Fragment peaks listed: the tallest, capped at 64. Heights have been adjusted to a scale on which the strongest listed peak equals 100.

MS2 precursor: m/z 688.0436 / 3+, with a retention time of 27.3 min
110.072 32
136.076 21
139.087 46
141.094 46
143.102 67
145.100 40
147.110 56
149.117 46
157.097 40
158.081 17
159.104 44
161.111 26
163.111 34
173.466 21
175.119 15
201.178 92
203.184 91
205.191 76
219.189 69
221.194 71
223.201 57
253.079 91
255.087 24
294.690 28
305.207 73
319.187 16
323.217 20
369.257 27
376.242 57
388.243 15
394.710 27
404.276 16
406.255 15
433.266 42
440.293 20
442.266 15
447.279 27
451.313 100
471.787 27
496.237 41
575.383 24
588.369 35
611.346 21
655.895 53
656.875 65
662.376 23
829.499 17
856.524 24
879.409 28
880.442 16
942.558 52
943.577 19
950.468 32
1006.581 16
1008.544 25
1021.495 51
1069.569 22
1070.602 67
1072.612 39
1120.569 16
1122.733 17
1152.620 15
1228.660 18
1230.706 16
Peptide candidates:
* (+304.21)-QTGAC(+57.02)GAAVPASVHK(+304.21), 99%
Modifications: an iTRAQ 8-plex tag on the N-terminus, carbamidomethylation on C5 and an iTRAQ 8-plex tag on K15 | Molecular formula: C74[13C]14H148N26[15N]2O26S | Calculated mass: 2061.1251 Da | Mass error: -7.8 ppm | Explained intensity: 19% | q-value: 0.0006 | Protein: Aminoacyl tRNA synthase complex-interacting multifunctional protein 2 (AIMP2, A0A8D0X0B6) | Residues: 286-300 | Organism: Sus scrofa | Measured neutral mass: 2061.109 Da | Order not shown by the fragments: T2-A4, C5-G6, P10-V13
Peaks accounted for:
- y1, 451.313
- y2, 588.369
- y2(2+), 294.690
- y6, 942.558
- y6(2+), 471.787
- b1, 433.266
- b4, 662.376
- b6, 879.409
- b7, 950.468
- b8, 1021.495
- b9, 1120.569
- imm H, 110.072

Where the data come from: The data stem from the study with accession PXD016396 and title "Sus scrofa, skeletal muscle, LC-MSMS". The sample derives from Sus scrofa domesticus. Sample details: run type: fraction series; strain: Duroc x Landrace x Large White crossbred; material: longissimus dorsi skeletal muscle; multiplexed diets: control (1.31% lysine), lysine deficiency (0.83% lysine), lysine rescue, pooled reference; fraction: 14. The peptides result from digestion with trypsin. Fragmentation was carried out by HCD, with Orbitrap Fusion as the instrument.